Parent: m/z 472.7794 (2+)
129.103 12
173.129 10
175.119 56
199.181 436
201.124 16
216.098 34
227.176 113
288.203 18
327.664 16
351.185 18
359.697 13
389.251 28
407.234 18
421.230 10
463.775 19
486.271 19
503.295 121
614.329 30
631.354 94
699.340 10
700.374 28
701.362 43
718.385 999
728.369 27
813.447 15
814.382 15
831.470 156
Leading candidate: LLSQNTLR (near certain)
Mods: none
Chemical formula: C40H73N13O13
Monoisotopic mass: 943.5451 Da
Precursor mass error: -0.9 ppm
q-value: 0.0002
Protein: Type II secretion system protein C (epsC, P45777)
Residues: 15-22
Stretches of unproven order: none
Identified fragments:
internal LS-28 173.129
y1 175.119
a2 199.181
internal LS 201.124
internal SQ 216.098
b2 227.176
y2 288.203
y6-17(2+) 351.185
y6(2+) 359.697
y3 389.251
y7-18(2+) 407.234
parent-18(2+) 463.775
y4-17 486.271
y4 503.295
y5-17 614.329
y5 631.354
y6-18 700.374
y6-17 701.362
y6 718.385
y7 831.470

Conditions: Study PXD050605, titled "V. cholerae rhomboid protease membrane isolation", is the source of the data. The sample was taken from Vibrio cholerae O1 biovar El Tor str. N16961. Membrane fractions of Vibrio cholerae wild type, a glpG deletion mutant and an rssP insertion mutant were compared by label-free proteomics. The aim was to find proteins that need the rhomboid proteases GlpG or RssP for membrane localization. Experimental condition: strain: N16961; material: membrane fraction; fraction: gel band 10. The sample was digested using trypsin. Data were collected on Orbitrap Fusion Lumos.